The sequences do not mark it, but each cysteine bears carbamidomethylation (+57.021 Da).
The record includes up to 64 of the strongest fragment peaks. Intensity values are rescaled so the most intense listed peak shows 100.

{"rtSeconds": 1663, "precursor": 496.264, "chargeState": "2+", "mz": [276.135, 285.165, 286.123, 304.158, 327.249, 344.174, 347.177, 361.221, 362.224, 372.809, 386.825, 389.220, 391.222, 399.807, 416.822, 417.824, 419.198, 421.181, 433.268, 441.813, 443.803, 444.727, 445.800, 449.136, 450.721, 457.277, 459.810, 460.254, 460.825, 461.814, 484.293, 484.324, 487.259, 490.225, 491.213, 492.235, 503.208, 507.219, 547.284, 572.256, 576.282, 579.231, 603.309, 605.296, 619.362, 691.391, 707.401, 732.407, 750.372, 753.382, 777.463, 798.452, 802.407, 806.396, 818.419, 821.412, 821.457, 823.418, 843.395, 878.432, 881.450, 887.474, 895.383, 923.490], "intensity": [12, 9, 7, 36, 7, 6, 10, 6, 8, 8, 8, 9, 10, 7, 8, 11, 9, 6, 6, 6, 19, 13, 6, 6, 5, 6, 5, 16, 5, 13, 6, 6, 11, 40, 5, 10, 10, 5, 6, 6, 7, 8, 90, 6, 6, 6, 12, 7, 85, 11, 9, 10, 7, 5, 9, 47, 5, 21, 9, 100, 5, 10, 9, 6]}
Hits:
- IGAFLADER (99%)
Matched intensity: 50%
Backbone bonds with an ion: 6 of 8
Organism: Caulobacter vibrioides
Observed mass: 990.513 Da
Residues the ladder does not order: A6-D7, E8-R9
Marked peaks: 276.135 internal-GAF; 304.158 y(2)+; 361.221 a(4)+; 389.220 b(4)+; 484.293 b(5)-H2O+; 487.259 prec-H2O++; 490.225 y(4)+; 603.309 y(5)+; 750.372 y(6)+; 821.412 y(7)+; 878.432 y(8)+

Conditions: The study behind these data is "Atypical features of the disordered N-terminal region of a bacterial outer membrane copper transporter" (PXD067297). The sample material stems from Caulobacter vibrioides NA1000. Recorded for this sample: strain: NA1000; medium: PYE. The protease here was trypsin. Source instrument: timsTOF Pro.